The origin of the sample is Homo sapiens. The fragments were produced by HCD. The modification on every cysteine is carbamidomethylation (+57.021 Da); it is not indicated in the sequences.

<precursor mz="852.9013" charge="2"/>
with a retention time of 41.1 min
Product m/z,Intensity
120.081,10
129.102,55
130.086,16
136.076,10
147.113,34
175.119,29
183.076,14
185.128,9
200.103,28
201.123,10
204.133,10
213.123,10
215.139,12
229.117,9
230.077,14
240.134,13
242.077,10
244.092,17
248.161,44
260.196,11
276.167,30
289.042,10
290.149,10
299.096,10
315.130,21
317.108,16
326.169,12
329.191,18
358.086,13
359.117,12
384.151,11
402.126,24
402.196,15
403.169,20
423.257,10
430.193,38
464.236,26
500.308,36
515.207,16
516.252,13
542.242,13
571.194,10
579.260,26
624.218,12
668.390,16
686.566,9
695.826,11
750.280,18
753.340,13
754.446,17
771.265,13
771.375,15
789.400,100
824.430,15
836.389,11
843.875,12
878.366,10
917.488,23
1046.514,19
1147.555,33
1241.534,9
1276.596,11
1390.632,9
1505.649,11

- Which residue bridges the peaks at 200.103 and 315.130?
  The spacing of 115.027 matches aspartate (D), whose residue mass is 115.027.

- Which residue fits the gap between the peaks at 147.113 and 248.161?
  It works out to 101.048, which fits threonine (T) (residue mass 101.048).

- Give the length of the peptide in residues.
  Peptide length = 15 residues.

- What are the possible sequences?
    AQDNETEKPIDSETK: near certain

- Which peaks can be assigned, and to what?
  - y1-H2O, 129.102
- y1-NH3, 130.086
- y1, 147.113
- b2-NH3, 183.076
- b2, 200.103
- y2, 248.161
- b3, 315.130
- int(PID), 326.169
- int(DNE), 359.117
- y4, 464.236
- y5, 579.260
- y7, 789.400
- y8, 917.488

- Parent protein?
  Excitatory amino acid transporter 1 (SLC1A3, P43003), residues 527 to 541.

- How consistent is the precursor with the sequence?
  By calculation the m/z is 852.8998, which means an error of +1.8 ppm.

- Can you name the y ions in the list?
  y1, y2, y4, y5, y7 and y8.

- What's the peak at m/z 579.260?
  m/z 579.260 represents y5, namely the last 5 residues (DSETK), charge 1+.